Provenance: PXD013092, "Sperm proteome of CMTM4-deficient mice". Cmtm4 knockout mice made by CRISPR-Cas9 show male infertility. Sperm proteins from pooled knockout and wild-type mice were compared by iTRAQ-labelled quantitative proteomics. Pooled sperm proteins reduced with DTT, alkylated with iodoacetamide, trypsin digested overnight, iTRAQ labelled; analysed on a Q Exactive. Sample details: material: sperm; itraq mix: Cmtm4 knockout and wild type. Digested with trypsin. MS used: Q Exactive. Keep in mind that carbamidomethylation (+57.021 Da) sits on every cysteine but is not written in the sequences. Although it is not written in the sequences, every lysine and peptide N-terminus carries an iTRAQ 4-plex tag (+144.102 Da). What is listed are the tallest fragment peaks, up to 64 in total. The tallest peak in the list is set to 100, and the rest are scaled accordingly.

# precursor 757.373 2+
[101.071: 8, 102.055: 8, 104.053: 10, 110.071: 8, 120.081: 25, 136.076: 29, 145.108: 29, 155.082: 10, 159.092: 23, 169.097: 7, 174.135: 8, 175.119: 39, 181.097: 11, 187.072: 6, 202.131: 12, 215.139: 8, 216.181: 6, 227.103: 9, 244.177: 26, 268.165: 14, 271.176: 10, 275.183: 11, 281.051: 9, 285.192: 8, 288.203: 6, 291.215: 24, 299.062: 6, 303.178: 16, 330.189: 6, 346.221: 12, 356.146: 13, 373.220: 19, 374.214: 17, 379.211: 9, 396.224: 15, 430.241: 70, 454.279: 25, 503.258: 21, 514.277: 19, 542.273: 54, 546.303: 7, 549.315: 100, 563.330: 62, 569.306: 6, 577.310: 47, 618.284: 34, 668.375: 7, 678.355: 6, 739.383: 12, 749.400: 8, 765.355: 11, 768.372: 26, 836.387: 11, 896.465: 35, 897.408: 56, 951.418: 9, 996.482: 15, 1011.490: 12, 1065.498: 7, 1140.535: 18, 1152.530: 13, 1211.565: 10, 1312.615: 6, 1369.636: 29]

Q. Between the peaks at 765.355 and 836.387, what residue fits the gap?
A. The spacing comes out at 71.032. That corresponds to alanine (A), residue mass 71.037.

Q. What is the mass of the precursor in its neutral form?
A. Evaluating 2 × (m/z − 1.00728) gives 1512.731 Da.

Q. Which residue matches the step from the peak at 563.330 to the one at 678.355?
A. The residue mass of aspartate (D) is 115.027, which matches the gap of 115.025.

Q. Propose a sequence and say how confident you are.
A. GTAEDFADQFLR
ID confidence: very high

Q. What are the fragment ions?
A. 175.119 y1; 288.203 y2; 563.330 y4; 678.355 y5; 749.400 y6; 896.465 y7; 1011.490 y8; 1140.535 y9; 1211.565 y10; 1312.615 y11; 202.131 b1; 303.178 b2; 374.214 b3; 503.258 b4; 618.284 b5; 765.355 b6; 836.387 b7; 951.418 b8; 271.176 y2-NH3; 546.303 y4-NH3; 174.135 a1; 275.183 a2; 346.221 a3; 101.071 imm. Q; 102.055 imm. E; 120.081 imm. F; 145.108 whole tag

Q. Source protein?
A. Surfeit locus protein 4 (Surf4, Q64310), residues 8 to 19.

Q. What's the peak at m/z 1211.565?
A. m/z 1211.565 is identified as y10, representing the last 10 residues (AEDFADQFLR), charge 1+.

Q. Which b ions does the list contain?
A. b1, b2, b3, b4, b5, b6, b7 and b8.

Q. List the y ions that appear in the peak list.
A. y1, y2, y4, y5, y6, y7, y8, y9, y10 and y11.